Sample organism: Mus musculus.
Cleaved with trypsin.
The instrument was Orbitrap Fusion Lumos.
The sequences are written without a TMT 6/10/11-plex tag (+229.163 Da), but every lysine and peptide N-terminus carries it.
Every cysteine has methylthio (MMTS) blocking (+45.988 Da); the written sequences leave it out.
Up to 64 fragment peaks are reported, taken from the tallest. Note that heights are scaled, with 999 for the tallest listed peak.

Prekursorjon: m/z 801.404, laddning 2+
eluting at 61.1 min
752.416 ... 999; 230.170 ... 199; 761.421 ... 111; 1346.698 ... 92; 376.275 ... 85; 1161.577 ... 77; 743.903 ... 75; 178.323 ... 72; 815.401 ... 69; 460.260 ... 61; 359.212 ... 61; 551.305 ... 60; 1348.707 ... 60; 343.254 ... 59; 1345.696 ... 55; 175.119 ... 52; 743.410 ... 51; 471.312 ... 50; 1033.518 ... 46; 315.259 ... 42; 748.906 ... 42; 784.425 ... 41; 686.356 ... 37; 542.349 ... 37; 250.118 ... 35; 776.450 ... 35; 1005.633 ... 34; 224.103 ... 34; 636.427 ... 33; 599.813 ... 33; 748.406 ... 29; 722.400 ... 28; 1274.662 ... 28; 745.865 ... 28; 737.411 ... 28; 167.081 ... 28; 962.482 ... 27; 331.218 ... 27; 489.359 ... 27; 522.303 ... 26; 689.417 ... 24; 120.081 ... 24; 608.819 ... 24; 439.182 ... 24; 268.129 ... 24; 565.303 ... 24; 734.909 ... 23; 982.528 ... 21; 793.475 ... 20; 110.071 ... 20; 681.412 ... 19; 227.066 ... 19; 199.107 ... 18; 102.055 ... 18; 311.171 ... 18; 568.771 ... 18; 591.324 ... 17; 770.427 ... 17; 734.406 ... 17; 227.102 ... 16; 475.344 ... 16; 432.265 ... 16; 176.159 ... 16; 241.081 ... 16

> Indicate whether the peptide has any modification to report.
Modified: yes (phosphorylation on S7).

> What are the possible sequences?
LQAFSHS[Phospho]FSIR
Match probability: 0.98
Competing matches: -

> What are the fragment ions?
110.071 = imm(H), 120.081 = imm(F), 175.119 = y1+, 230.170 = cleaved tag, 315.259 = a1+, 343.254 = b1+, 471.312 = b2+, 522.303 = y4+, 542.349 = b3+, 565.303 = b8-H3PO4++, 591.324 = y5-H3PO4+, 608.819 = b9-H3PO4++, 689.417 = b4+, 752.416 = precursor-H3PO4++, 776.450 = b5+, 962.482 = y8-H3PO4+, 982.528 = b7-H3PO4+, 1033.518 = y9-H3PO4+, 1161.577 = y10-H3PO4+

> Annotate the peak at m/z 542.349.
That peak, m/z 542.349, is b3+: the first 3 residues (LQA), charge 1+.